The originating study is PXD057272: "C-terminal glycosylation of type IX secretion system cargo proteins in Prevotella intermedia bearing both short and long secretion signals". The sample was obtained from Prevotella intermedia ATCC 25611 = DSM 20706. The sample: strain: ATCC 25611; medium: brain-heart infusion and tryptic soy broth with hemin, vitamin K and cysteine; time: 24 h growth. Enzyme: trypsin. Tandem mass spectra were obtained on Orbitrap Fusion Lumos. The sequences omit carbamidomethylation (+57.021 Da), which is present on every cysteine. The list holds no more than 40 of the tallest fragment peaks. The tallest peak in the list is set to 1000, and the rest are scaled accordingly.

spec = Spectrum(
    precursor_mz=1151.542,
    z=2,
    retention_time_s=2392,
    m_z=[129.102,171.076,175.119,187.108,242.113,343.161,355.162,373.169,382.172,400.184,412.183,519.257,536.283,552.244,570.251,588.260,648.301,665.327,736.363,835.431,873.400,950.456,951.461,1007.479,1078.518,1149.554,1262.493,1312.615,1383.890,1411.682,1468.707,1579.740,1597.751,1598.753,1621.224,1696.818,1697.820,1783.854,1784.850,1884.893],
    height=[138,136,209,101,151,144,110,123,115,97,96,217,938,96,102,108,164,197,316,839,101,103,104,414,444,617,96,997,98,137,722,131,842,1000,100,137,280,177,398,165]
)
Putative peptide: no peptide assigned
Measured neutral mass: 2301.069 Da